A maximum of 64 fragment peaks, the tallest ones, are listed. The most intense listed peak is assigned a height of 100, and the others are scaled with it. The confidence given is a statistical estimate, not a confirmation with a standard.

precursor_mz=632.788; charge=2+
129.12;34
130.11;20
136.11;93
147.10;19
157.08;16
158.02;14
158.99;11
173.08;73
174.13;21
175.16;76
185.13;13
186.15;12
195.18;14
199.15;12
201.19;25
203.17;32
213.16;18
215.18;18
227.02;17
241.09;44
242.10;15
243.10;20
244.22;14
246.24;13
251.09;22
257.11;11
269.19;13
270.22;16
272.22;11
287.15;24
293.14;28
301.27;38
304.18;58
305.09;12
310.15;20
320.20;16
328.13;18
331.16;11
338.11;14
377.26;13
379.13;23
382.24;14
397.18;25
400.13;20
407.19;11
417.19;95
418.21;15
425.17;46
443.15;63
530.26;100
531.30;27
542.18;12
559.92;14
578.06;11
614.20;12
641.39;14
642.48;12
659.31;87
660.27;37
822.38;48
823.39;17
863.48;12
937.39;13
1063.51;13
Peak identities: 175.16 = y1 +R; 304.18 = y2 +E; 417.19 = y3 +L; 530.26 = y4 +I; 659.31 = y5 +E; 822.38 = y6 +Y; 937.39 = y7 +D; 241.09 = b2 +[-17.0265]-QE; 328.13 = b3 +S; 443.15 = b4 +D; 157.08 = y1-H2O; 287.15 = y2-NH3; 310.15 = b3-H2O; 425.17 = b4-H2O; 213.16 = a2; 136.11 = Y immonium; 418.21 = y3 isotope; 531.30 = y4 isotope; 660.27 = y5 isotope; 823.39 = y6 isotope
Matches:
- [-17.0265]-QESDYEILER [0.99]
Mods: ammonia loss on the N-terminus | Monoisotopic mass: 1263.5619 Da | Protein match: Isoleucine--tRNA ligase, cytoplasmic (Iars1, Q8BU30) | Location: 269-278 | Observed mass: 1263.561 Da | Order not shown by the fragments: Q1-E2

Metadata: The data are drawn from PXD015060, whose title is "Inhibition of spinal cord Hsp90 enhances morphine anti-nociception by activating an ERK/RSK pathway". Organism: Mus musculus. MS instrument: Orbitrap Fusion Lumos. Expect fragment mass errors of up to 0.5 m/z.